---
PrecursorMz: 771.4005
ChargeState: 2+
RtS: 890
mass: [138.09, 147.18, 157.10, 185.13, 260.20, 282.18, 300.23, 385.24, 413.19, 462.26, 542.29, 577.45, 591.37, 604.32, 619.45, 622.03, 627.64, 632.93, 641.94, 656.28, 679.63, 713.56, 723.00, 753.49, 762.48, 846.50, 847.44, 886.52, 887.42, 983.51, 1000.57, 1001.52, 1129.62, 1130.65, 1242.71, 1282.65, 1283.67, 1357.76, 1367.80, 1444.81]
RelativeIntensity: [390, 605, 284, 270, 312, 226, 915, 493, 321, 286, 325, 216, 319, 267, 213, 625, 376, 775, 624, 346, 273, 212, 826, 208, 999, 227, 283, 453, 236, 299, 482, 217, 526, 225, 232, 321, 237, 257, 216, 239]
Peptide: PSDIENPRGSQTIK (0.99)
Mods: none | Elemental formula: C64H108N20O24 | Mass error: +1.2 ppm | Share of listed intensity explained: 79% | Bond coverage: 10 of 13 | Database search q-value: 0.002 | Protein match: Integrin beta-1 (Itgb1, P09055) | Residues: 77-90 | Protein's organism: Mus musculus | Observed mass: 1540.786 Da
Ion assignments:
- 147.18: y1
- 157.10: a2
- 185.13: b2
- 260.20: y2
- 282.18: b3-H2O
- 300.23: b3
- 385.24: a4
- 413.19: b4
- 542.29: b5
- 591.37: b11++
- 622.03: y11++
- 641.94: b12++
- 656.28: b6
- 679.63: y12++
- 723.00: y13++
- 753.49: b7
- 762.48: prec-H2O++
- 886.52: y8
- 887.42: y8 13C
- 983.51: y9-NH3
- 1000.57: y9
- 1001.52: y9 13C
- 1129.62: y10
- 1130.65: y10 13C
- 1242.71: y11
- 1282.65: b12
- 1283.67: b12 13C
- 1357.76: y12
- 1367.80: a13
- 1444.81: y13

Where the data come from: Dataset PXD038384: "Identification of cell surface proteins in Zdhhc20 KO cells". Sampled organism(s): Mus musculus. The sample: material: pancreatic cancer cells; genotype: wild type (parental); extract: cell surface biotinylation enrichment. Proteins were cut into peptides with trypsin. Fragmentation was carried out by HCD, with Orbitrap Fusion Lumos as the instrument. Fragments were measured at unit resolution, so match them within 0.5 m/z.